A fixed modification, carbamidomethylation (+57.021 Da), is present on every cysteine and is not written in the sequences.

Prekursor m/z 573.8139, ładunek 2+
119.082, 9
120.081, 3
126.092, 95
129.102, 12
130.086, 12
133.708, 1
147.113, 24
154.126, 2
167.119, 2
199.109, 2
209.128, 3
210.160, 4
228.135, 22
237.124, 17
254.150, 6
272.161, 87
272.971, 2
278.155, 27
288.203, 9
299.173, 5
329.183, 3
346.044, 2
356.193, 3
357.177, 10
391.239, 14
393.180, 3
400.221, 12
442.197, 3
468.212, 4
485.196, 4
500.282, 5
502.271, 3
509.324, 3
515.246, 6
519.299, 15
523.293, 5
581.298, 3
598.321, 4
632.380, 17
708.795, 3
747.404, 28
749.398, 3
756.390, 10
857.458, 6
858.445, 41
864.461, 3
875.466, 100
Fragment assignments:
147.113,y1 +K
278.155,y2 +M
391.239,y3 +I
519.299,y4 +Q
632.380,y5 +I
747.404,y6 +D
875.466,y7 +Q
272.161,b2 +[+42.0106]-TK
400.221,b3 +Q
515.246,b4 +D
756.390,b6 +IQ
129.102,y1-H2O
130.086,y1-NH3
502.271,y4-NH3
857.458,y7-H2O
858.445,y7-NH3
254.150,b2-H2O
357.177,internal-QDI
Assignment: [+42.0106]-TKQDIQIMK
Certainty: very likely, 95%
Alternative assignments: none
Modified residues: acetylation on the N-terminus
Formula: C49H87N13O16S
Monoisotopic mass: 1145.6114 Da
Mass error: +1.6 ppm
Neutral mass: 1145.613 Da
Residues the ladder does not order: T1-K2

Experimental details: In terms of species, the sample is from Homo sapiens. The sample was digested using trypsin. Tandem mass spectra were obtained by HCD.